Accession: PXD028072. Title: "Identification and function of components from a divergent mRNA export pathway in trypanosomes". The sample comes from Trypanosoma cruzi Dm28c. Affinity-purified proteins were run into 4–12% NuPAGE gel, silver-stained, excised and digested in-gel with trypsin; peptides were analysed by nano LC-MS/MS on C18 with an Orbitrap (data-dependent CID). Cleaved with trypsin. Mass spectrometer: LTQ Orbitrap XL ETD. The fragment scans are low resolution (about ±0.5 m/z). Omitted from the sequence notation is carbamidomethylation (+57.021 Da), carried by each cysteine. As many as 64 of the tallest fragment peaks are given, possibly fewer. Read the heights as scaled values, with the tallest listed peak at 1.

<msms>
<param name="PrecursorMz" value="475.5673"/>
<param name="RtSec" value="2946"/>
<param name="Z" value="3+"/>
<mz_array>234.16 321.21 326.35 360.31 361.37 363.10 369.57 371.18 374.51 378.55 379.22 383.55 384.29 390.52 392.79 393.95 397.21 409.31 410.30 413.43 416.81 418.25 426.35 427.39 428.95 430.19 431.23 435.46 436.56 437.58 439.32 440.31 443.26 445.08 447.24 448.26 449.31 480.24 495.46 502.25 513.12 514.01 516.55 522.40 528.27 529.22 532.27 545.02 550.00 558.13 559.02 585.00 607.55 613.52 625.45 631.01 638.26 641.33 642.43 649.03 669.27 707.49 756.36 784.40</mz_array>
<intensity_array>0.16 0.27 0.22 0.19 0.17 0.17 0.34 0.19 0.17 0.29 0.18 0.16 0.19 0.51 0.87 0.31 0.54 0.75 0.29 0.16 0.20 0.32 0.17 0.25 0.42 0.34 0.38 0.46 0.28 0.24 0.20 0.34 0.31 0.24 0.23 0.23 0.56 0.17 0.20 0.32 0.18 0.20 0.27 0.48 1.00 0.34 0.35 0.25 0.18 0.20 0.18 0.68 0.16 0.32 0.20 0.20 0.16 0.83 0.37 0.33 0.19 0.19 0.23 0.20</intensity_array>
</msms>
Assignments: 234.16: y2, 321.21: y5²⁺, 326.35: b5-H2O²⁺, 390.52: y9³⁺, 392.79: b6²⁺, 397.21: y3, 449.31: b7²⁺, 516.55: y8²⁺, 522.40: b4, 528.27: y4, 529.22: y4 M+1, 585.00: y9²⁺, 641.33: y5, 669.27: b5, 756.36: y6, 784.40: b6
Likeliest peptide: (+27.99)-IDHKFDLMYSK - medium